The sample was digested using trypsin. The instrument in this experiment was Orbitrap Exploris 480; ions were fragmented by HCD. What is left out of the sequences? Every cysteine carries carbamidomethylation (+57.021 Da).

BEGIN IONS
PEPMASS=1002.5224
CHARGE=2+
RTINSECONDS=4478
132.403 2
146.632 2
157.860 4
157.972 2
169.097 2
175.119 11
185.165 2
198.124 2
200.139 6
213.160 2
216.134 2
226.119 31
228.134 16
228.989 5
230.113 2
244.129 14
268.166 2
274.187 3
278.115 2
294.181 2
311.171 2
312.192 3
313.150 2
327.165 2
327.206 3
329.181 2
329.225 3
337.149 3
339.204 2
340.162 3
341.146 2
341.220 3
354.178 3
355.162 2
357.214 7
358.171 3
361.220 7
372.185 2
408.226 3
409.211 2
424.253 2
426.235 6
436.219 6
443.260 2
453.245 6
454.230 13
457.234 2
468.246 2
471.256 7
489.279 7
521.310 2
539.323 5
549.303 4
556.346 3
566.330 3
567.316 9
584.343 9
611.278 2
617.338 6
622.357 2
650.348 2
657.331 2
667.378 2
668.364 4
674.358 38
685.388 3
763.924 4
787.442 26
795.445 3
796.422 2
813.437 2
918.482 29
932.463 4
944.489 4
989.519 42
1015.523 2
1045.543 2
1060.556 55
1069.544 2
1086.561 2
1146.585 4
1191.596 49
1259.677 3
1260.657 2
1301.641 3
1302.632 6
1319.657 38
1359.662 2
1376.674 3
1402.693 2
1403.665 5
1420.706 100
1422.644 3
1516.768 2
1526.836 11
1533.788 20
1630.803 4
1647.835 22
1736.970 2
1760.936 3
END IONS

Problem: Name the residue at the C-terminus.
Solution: Arginine (R)

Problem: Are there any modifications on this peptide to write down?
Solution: Negative.

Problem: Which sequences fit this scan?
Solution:
1. GSVLNITQMAAMLGQQSVR [99%]

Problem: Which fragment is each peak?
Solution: {"y1": 175.119, "internal-VL-CO": 185.165, "internal-LN-CO": 200.139, "internal-VL": 213.160, "a3": 216.134, "b3-H2O": 226.119, "internal-LN": 228.134, "internal-TQ": 230.113, "b3": 244.129, "y2": 274.187, "internal-NIT-H2O": 311.171, "internal-NIT": 329.181, "b4-H2O": 339.204, "internal-LNI": 341.220, "b4": 357.214, "y3": 361.220, "a5": 443.260, "b5-H2O": 453.245, "b5-NH3": 454.230, "b5": 471.256, "y4": 489.279, "a6": 556.346, "b6-H2O": 566.330, "b6-NH3": 567.316, "b6": 584.343, "y5": 617.338, "y6-NH3": 657.331, "b7-H2O": 667.378, "b7-NH3": 668.364, "y6": 674.358, "b7": 685.388, "y7": 787.442, "b8-NH3": 796.422, "y8": 918.482, "b9": 944.489, "y9": 989.519, "b10": 1015.523, "y10": 1060.556, "b11-NH3": 1069.544, "b11": 1086.561, "y11": 1191.596, "y12-H2O": 1301.641, "y12-NH3": 1302.632, "y12": 1319.657, "y13-H2O": 1402.693, "y13": 1420.706, "y14-NH3": 1516.768, "y14": 1533.788, "y15-NH3": 1630.803, "y15": 1647.835}